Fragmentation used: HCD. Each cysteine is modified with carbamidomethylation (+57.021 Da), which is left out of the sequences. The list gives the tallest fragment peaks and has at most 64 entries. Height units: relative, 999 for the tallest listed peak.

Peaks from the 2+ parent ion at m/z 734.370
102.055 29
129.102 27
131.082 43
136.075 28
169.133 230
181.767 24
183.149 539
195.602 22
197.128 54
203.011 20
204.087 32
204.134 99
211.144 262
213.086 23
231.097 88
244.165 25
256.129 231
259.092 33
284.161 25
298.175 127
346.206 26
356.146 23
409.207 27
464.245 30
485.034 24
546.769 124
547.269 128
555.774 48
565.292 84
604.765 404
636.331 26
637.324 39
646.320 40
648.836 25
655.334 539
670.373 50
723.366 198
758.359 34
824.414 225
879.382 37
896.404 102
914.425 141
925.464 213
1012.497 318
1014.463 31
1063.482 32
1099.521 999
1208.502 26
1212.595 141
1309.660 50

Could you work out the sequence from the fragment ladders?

The precursor sits at m/z 734.370 with charge 2+, so the neutral mass is 1466.725 Da.

y series, read from the C-terminus, beginning at water plus a proton (19.018):
y? 464.245: +445.227 = a stretch of undetermined residues
y? 565.292: +101.047 = T
y? 636.331: +71.039 = A
y? 723.366: +87.035 = S
y? 824.414: +101.048 = T
y? 925.464: +101.050 = T
y? 1012.497: +87.033 = S
y? 1099.521: +87.024 = S
y? 1212.595: +113.074 = L/I
y? 1309.660: +97.065 = P
Last y ion to MH+: 158.07 = perhaps A + S, or G + T (order unknown)

Sequence with mass gaps: (158.07 Da)PLSSTTSAT(445.227 Da). Any L could be I.

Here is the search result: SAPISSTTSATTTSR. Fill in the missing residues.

158.07: SA, 158.069 by calculation
445.227: TTSR, 445.228 by calculation
Calculated mass 1466.721 Da; observed 1466.725 Da.

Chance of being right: 99%
Annotated peaks: 131.082 (a2+), 183.149 (PI-CO internal), 211.144 (PI internal), 256.129 (b3+), 298.175 (PIS internal), 464.245 (y4+), 565.292 (y5+), 636.331 (y6+), 646.320 (y13-H2O++), 655.334 (y13++), 723.366 (y7+), 824.414 (y8+), 925.464 (y9+), 1012.497 (y10+), 1099.521 (y11+), 1212.595 (y12+), 1309.660 (y13+)